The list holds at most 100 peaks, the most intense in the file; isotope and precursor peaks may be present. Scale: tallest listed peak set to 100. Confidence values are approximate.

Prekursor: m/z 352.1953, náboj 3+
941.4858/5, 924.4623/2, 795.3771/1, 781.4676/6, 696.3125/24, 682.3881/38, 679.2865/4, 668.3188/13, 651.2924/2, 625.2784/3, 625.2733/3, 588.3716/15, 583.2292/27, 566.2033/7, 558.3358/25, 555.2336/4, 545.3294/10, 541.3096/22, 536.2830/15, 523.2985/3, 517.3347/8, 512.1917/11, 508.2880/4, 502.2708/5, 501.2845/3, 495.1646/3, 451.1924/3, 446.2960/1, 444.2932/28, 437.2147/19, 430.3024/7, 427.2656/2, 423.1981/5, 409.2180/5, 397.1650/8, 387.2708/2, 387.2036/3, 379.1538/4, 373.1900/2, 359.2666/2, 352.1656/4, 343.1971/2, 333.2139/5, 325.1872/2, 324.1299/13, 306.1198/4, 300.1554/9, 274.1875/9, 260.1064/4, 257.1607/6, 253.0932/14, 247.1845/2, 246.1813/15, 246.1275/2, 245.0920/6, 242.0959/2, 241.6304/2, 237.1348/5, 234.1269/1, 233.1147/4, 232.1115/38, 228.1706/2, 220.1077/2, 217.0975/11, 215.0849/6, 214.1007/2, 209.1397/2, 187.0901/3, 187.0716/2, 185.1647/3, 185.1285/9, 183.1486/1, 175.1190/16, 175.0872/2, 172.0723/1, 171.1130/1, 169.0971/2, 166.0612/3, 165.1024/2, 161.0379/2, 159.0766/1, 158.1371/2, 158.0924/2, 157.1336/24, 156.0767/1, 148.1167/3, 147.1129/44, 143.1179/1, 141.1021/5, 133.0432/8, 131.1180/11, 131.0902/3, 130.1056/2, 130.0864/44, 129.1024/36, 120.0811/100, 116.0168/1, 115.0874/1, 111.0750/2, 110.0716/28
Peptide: LC(cam)VHDALVK
ID confidence: very high
Other contenders: nothing close
Modifications: carbamidomethylation on C2
Calculated mass: 1053.5641 Da
Mass error: -0.0 ppm
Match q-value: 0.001
Order taken from the database: C2-V3
Peak assignments: [(110.0716, "immonium H"), (111.0750, "immonium H M+1"), (129.1024, "y_1-H2O"), (130.0864, "y_1-NH3"), (130.1056, "y_1-H2O M+1"), (131.0902, "y_1-NH3 M+1"), (133.0432, "immonium C(cam)"), (147.1129, "y_1"), (148.1167, "y_1 M+1"), (228.1706, "y_2-H2O"), (246.1275, "a_2"), (246.1813, "y_2"), (247.1845, "y_2 M+1"), (300.1554, "int. DAL"), (324.1299, "int. HDA"), (359.2666, "y_3"), (373.1900, "b_3"), (397.1650, "int. C(cam)VH"), (423.1981, "int. VHDA"), (430.3024, "y_4"), (437.2147, "int. HDAL"), (512.1917, "int. C(cam)VHD"), (545.3294, "y_5"), (625.2784, "b_5"), (668.3188, "a_6"), (682.3881, "y_6"), (696.3125, "b_6"), (924.4623, "y_8-NH3"), (941.4858, "y_8")]

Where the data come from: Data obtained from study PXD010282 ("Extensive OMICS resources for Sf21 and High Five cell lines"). The study covers Spodoptera frugiperda and Trichoplusia ni. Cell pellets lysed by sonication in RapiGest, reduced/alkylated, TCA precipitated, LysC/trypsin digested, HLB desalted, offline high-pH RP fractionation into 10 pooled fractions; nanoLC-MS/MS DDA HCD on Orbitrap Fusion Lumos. The sample: strain: Sf21; material: cells; extract: tryptic peptides, high pH reversed-phase prefractionated; method: MaxQuant Andromeda peak list, HCD FTMS. Protease for the digest: trypsin. Multiply charged fragments may be listed at their singly charged m/z, since the data were charge-deconvoluted.